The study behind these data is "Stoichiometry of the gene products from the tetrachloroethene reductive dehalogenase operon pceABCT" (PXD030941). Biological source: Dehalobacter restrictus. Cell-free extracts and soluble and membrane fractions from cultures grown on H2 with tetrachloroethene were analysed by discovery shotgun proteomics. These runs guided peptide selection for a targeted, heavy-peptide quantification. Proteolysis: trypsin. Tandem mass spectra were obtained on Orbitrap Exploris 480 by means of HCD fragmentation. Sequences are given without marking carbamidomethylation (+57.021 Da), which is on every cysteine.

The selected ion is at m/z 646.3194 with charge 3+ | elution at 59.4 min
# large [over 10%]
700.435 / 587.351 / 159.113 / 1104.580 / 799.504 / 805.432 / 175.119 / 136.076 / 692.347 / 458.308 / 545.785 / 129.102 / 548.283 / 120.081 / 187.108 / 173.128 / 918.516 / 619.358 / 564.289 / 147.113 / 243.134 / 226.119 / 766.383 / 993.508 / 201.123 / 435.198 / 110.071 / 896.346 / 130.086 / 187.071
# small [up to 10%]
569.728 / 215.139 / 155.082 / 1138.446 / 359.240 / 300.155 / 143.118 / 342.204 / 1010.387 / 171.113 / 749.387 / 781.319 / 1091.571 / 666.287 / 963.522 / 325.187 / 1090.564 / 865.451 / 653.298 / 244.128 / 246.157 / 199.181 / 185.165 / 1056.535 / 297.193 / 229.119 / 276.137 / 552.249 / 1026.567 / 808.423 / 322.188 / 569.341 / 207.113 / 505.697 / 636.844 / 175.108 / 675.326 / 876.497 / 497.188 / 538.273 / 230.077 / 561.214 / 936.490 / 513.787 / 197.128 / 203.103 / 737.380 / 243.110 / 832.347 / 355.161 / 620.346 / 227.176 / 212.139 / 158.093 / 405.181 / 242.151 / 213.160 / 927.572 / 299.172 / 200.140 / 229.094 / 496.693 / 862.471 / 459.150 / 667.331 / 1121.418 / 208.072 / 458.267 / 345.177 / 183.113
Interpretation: KM(ox)EFNDDNQVIEVLAR (99%)
Modified residues: oxidation on M2 | Calculated mass: 1935.9360 Da | Share of listed intensity explained: 35% | Bonds covered: 14 of 15 | From protein: GatB/YqeY domain-containing protein (GQ588_03295, A0A857DHP2) | Protein positions: 43-58 | Order not fixed by the main ion series: K1-M2
Ions assigned: y1 at 175.119 | y2 at 246.157 | y3 at 359.240 | y4 at 458.308 | y5 at 587.351 | y6 at 700.435 | y7 at 799.504 | b2 at 276.137 | b3 at 405.181 | b4 at 552.249 | b5 at 666.287 | b6 at 781.319 | b7 at 896.346 | b8 at 1010.387 | b8++ at 505.697 | b9 at 1138.446 | b9++ at 569.728 | y1-NH3 at 158.093 | y5-H2O at 569.341 | y6-NH3++ at 342.204 | b2-CH4SO at 212.139 | b7-CH4SO at 832.347 | b8-H2O++ at 496.693 | b8-NH3++ at 497.188 | b9-NH3 at 1121.418 | b9-NH3++ at 561.214 | internal-NDDN at 459.150 | imm(F) at 120.081